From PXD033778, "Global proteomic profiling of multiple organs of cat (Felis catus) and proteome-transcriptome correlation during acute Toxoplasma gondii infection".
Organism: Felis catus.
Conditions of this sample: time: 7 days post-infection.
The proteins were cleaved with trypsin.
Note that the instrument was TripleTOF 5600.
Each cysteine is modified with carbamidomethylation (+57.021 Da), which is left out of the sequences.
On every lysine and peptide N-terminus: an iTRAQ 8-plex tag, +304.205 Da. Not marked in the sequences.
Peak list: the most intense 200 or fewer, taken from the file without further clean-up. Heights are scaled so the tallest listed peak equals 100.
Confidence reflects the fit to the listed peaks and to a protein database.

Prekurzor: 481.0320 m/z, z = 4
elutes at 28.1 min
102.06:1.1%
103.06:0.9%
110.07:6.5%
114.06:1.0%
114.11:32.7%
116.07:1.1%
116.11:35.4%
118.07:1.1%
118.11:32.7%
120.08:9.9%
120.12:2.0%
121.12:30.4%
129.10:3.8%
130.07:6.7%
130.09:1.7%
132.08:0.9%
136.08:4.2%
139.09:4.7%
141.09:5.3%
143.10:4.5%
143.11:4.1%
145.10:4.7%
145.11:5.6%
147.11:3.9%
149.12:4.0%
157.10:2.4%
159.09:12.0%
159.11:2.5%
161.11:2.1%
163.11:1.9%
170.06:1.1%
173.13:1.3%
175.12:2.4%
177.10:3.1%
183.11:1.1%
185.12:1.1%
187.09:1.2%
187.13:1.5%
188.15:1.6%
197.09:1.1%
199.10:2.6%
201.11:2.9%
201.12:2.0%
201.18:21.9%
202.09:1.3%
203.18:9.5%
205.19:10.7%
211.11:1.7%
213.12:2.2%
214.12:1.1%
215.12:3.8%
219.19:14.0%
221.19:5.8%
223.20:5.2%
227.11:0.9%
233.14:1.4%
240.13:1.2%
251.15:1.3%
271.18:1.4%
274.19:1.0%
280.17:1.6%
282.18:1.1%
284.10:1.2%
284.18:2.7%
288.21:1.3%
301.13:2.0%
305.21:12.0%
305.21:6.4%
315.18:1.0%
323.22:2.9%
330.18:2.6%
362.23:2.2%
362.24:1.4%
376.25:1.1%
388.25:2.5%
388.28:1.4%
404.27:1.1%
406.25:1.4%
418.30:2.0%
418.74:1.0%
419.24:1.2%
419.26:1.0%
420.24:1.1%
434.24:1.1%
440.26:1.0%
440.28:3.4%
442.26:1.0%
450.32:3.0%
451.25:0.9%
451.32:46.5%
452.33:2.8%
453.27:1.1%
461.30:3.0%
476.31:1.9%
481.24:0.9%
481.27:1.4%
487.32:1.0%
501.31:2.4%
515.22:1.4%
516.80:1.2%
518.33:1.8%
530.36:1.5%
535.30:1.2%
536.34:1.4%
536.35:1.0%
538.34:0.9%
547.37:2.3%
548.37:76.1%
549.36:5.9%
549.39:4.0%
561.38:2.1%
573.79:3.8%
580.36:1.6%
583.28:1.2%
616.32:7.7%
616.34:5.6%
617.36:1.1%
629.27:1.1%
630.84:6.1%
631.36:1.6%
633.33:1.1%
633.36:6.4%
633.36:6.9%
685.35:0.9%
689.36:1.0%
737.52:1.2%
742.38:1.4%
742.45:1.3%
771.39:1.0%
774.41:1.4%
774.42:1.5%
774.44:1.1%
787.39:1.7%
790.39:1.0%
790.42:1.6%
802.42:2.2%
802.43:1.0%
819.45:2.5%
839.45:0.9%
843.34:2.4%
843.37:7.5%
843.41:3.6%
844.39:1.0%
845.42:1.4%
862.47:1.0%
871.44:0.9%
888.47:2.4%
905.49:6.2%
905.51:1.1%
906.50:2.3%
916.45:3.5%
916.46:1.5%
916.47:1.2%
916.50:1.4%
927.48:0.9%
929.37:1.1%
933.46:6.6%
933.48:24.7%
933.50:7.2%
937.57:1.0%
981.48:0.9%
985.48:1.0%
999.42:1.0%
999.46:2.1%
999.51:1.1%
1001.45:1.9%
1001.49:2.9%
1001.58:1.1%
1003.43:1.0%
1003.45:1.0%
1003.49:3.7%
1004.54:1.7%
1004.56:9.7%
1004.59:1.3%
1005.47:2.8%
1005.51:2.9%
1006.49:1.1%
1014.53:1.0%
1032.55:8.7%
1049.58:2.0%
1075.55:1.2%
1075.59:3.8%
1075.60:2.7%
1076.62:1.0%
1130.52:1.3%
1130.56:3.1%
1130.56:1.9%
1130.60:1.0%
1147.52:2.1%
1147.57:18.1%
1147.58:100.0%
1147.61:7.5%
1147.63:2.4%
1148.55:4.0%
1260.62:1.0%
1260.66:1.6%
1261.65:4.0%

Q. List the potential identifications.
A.
1) GRDWNVDLIPK (0.99)

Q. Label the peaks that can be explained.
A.
451.32 y1
548.37 y2
362.23 b1
518.33 b2
633.36 b3
819.45 b4
933.48 b5
1032.55 b6
1147.58 b7
1260.66 b8
630.84 b8^2+
530.36 y2-H2O
501.31 b2-NH3
802.42 b4-NH3
916.45 b5-NH3
1130.56 b7-NH3
905.49 a5
1004.56 a6
214.12 int NV
301.13 int WN
515.22 int DWNV
159.09 W immonium
114.11 tag reporter
116.11 tag reporter
118.11 tag reporter
120.12 tag reporter
121.12 tag reporter
906.50 a5 isotope

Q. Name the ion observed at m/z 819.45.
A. m/z 819.45 represents b4, namely the first 4 residues (GRDW), charge 1+.

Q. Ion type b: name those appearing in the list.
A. b1, b2, b3, b4, b5, b6, b7 and b8.